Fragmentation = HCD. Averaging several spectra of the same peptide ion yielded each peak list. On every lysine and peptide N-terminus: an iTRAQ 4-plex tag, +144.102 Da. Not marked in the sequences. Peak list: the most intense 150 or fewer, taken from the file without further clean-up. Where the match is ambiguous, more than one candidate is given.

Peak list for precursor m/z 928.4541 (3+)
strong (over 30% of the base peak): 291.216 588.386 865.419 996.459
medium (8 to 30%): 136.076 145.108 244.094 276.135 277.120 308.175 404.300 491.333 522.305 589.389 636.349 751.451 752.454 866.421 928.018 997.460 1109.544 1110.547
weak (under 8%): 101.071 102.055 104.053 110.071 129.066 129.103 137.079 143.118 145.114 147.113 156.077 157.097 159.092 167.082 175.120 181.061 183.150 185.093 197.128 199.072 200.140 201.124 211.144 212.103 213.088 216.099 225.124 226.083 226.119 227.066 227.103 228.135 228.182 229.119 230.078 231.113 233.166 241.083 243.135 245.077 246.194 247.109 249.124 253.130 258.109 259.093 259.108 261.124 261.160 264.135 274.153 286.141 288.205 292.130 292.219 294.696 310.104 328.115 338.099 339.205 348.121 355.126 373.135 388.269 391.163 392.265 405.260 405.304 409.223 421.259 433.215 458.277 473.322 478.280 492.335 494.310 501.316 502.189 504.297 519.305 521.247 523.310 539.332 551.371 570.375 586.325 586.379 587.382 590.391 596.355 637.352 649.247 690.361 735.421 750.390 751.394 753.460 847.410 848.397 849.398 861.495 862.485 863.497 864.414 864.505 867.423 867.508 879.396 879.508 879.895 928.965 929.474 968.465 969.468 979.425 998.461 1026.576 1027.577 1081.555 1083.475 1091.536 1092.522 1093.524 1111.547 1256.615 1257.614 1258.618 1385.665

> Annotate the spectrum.
291.216  y1 +K
404.300  y2 +I
491.333  y3 +S
588.386  y4 +P
294.696  y4^2
751.451  y5 +Y
879.508  y6 +Q
1026.576  y7 +F
308.175  b1 +Y
409.223  b2 +T
522.305  b3 +L
636.349  b4 +N
750.390  b5 +N
865.419  b6 +D
996.459  b7 +M
1109.544  b8 +L
1256.615  b9 +F
1385.665  b10 +E
473.322  y3-18
570.375  y4-18
861.495  y6-18
862.485  y6-17
504.297  b3-18
847.410  b6-18
848.397  b6-17
979.425  b7-17
1091.536  b8-18
1092.522  b8-17
494.310  a3
968.465  a7
1081.555  a8
157.097  int PS-28
167.082  int PS-18
185.093  int PS
200.140  int LN-28
201.124  int SI
216.099  int EN-28
226.083  int EN-18
228.135  int LN
230.078  int ND
233.166  int LF-28
241.083  int EE-18
244.094  int EN
249.124  int FE-28
259.093  int EE
259.108  int FE-18
261.124  int YP
261.160  int LF
264.135  int QY-28
276.135  int FQ
277.120  int FE
292.130  int QY
355.126  int EEN-18
373.135  int EEN
391.163  int NEF
521.247  int MLFE
101.071  imm. Q
102.055  imm. E
104.053  imm. M
136.076  imm. Y
145.108  intact tag
137.079  imm. Y M+1
292.219  y1 M+1
405.304  y2 M+1
492.335  y3 M+1
523.310  b3 M+1
589.389  y4 M+1
590.391  y4 M+2
637.352  b4 M+1
751.394  b5 M+1
752.454  y5 M+1
753.460  y5 M+2
849.398  b6-17 M+1
863.497  y6-17 M+1
864.505  y6-17 M+2
866.421  b6 M+1
867.423  b6 M+2
969.468  a7 M+1
997.460  b7 M+1
998.461  b7 M+2
1027.577  y7 M+1
1093.524  b8-17 M+1
1110.547  b8 M+1
1111.547  b8 M+2
1257.614  b9 M+1
1258.618  b9 M+2

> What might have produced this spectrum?
YTLNNDMLFEENEFQYPSIK, confident

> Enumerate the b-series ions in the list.
b1, b2, b3, b4, b5, b6, b7, b8, b9 and b10.

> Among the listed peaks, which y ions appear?
y1, y2, y3, y4, y5, y6 and y7.

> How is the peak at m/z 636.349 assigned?
What appears at m/z 636.349 is b4, namely the first 4 residues (YTLN), charge 1+.